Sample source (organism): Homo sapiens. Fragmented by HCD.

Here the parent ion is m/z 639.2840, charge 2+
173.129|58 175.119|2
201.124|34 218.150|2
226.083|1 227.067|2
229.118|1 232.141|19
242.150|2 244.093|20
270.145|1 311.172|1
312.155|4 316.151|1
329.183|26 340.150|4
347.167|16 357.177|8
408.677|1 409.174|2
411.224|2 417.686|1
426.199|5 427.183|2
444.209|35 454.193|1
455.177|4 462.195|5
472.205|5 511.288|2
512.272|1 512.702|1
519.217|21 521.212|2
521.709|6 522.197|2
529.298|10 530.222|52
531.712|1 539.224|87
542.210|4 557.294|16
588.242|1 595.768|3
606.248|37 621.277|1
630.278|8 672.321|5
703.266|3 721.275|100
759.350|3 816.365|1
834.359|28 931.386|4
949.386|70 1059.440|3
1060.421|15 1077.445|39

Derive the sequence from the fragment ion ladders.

Precursor record: m/z 639.2840 | charge 2+ | neutral mass 1276.553 Da.

y series, read from the C-terminus, beginning at water plus a proton (19.018):
y1 175.119: +156.101 = R
y2 232.141: +57.022 = G
y3 347.167: +115.026 = possibly D
y4 462.195: +115.028 = D
y5 519.217: +57.022 = G
y6 606.248: +87.031 = S
y7 721.275: +115.027 = D
y8 834.359: +113.084 = L/I
y9 949.386: +115.027 = D
y10 1077.445: +128.059 = Q
The last y ion falls 200.12 short of MH+, which corresponds to a gap consistent with L/I + S, or T + V

In the b series, reading runs from the N-terminus and begins at a proton (1.007):
b2 201.124: +200.117 = a gap consistent with L/I + S, or T + V
b3 329.183: +128.059 = Q
b4 444.209: +115.026 = D
b5 557.294: +113.085 = L/I
b6 672.321: +115.027 = D
b7 759.350: +87.029 = S

Combined: [200.117]QDLDSGD[115.026]GR. These steps give only the mass of each gap. L is written for L/I.

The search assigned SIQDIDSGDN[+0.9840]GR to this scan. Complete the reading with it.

- SI: calculated 200.116, observed 200.117
- N[+0.9840]: calculated 115.027, observed 115.026
The peptide's calculated mass is 1276.553 Da.

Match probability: 99%
Marked peaks: 175.119 y1; 232.141 y2; 347.167 y3; 462.195 y4; 519.217 y5; 606.248 y6; 721.275 y7; 834.359 y8; 417.686 y8++; 949.386 y9; 1077.445 y10; 539.224 y10++; 595.768 y11++; 201.124 b2; 329.183 b3; 444.209 b4; 557.294 b5; 672.321 b6; 759.350 b7; 588.242 y6-H2O; 703.266 y7-H2O; 408.677 y8-H2O++; 409.174 y8-NH3++; 1059.440 y10-H2O; 1060.421 y10-NH3; 530.222 y10-H2O++; 311.172 b3-H2O; 312.155 b3-NH3; 426.199 b4-H2O; 427.183 b4-NH3; 173.129 a2; 529.298 a5; 630.278 p-H2O++; 229.118 int. DI; 242.150 int. IQ; 244.093 int. QD; 316.151 int. IDS; 357.177 int. IQD; 472.205 int. QDID